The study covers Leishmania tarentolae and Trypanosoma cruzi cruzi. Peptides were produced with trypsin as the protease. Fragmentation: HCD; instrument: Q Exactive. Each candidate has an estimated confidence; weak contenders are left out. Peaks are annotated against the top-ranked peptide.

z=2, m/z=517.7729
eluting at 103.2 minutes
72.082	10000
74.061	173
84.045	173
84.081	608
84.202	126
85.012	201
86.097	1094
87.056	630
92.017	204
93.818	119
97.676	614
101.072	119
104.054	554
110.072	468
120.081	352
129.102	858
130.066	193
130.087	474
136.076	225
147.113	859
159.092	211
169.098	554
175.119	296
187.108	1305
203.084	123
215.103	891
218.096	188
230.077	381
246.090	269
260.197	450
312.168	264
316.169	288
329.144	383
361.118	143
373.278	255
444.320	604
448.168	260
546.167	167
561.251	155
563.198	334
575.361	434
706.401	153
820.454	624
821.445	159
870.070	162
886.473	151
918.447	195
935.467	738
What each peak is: 147.113 = y1+ +K, 260.197 = y2+ +I, 373.278 = y3+ +L, 444.320 = y4+ +A, 575.361 = y5+ +M, 706.401 = y6+ +M, 820.454 = y7+ +N, 935.467 = y8+ +D, 215.103 = b2+ +VD, 329.144 = b3+ +N, 129.102 = y1-H2O+, 130.087 = y1-NH3+, 918.447 = y8-NH3+, 187.108 = a2+, 203.084 = internal MA, 218.096 = internal NM-CO, 230.077 = internal DN, 246.090 = internal NM, 316.169 = internal MAL, 361.118 = internal DNM, 448.168 = internal NMMA, 72.082 = immonium V, 84.081 = immonium K-NH3, 86.097 = immonium L/I, 87.056 = immonium N, 104.054 = immonium M
What it could be: {"VDNMMALIK": "99%"}
Elemental formula: C44H79N11O13S2 | Mass error: +1.2 ppm | Bonds covered: 8 of 8 | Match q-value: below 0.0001 | Protein match: Dihydrolipoamide acetyltransferase component of pyruvate dehydrogenase complex (LtaPh_3627200, A0A640KUM4) | Species: Leishmania tarentolae | Measured neutral mass: 1033.531 Da | Residues the ladder does not order: none